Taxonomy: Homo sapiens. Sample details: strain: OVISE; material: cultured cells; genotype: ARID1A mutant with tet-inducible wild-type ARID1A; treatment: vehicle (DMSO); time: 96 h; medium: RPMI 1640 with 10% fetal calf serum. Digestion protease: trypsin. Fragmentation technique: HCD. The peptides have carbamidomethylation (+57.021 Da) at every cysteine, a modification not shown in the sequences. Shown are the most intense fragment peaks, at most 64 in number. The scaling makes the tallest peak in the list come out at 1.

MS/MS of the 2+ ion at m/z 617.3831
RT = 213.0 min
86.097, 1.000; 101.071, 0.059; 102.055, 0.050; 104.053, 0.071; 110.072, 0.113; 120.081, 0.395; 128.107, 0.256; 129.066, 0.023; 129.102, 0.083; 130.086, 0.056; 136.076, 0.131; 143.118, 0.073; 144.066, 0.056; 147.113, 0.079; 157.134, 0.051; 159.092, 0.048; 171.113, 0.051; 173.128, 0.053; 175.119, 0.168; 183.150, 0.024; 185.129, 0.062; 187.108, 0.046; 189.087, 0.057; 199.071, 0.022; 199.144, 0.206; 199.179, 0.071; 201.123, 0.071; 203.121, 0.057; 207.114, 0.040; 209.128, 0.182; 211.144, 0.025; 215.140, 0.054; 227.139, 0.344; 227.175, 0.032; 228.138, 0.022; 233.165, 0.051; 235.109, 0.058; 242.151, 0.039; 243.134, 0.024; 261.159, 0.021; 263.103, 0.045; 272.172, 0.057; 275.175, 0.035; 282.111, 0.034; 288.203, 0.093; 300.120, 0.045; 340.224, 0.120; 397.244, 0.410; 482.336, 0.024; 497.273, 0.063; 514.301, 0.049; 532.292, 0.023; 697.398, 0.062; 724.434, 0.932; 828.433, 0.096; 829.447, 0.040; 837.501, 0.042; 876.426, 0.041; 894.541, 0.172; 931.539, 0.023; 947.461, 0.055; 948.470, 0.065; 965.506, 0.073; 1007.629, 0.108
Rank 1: (ac)-LALGIPLPELR 0.99
Calculated mass: 1232.7493 Da
Mass error: +1.9 ppm
Matched intensity: 65%
Backbone bonds with an ion: 7 of 10
Protein match: Multifunctional protein CAD (CAD, P27708)
Protein positions: 709-719
Measured neutral mass: 1232.752 Da
Stretches of unproven order: L1-A2, P6-L7, P8-E9
Assignments:
86.097, 1.000 (Imm-L/I); 101.071, 0.059 (?); 102.055, 0.050 (Imm-E); 104.053, 0.071 (?); 110.072, 0.113 (?); 120.081, 0.395 (?); 128.107, 0.256 (a1); 129.066, 0.023 (?); 129.102, 0.083 (?); 130.086, 0.056 (?); 136.076, 0.131 (?); 143.118, 0.073 (internal LG-CO); 144.066, 0.056 (?); 147.113, 0.079 (?); 157.134, 0.051 (internal AL-CO); 159.092, 0.048 (?); 171.113, 0.051 (internal LG); 173.128, 0.053 (?); 175.119, 0.168 (y1); 183.150, 0.024 (internal IP-CO); 185.129, 0.062 (internal AL); 187.108, 0.046 (?); 189.087, 0.057 (?); 199.071, 0.022 (?); 199.144, 0.206 (a2); 199.179, 0.071 (?); 201.123, 0.071 (?); 203.121, 0.057 (?); 207.114, 0.040 (?); 209.128, 0.182 (b2-H2O); 211.144, 0.025 (internal IP); 215.140, 0.054 (internal EL-CO); 227.139, 0.344 (b2); 227.175, 0.032 (?); 228.138, 0.022 (?); 233.165, 0.051 (?); 235.109, 0.058 (?); 242.151, 0.039 (internal ALG); 243.134, 0.024 (internal EL); 261.159, 0.021 (?); 263.103, 0.045 (?); 272.172, 0.057 (?); 275.175, 0.035 (?); 282.111, 0.034 (?); 288.203, 0.093 (y2); 300.120, 0.045 (?); 340.224, 0.120 (b3); 397.244, 0.410 (b4); 482.336, 0.024 (?); 497.273, 0.063 (y4-NH3); 514.301, 0.049 (y4); 532.292, 0.023 (?); 697.398, 0.062 (?); 724.434, 0.932 (y6); 828.433, 0.096 (?); 829.447, 0.040 (?); 837.501, 0.042 (?); 876.426, 0.041 (?); 894.541, 0.172 (y8); 931.539, 0.023 (?); 947.461, 0.055 (?); 948.470, 0.065 (?); 965.506, 0.073 (?); 1007.629, 0.108 (y9)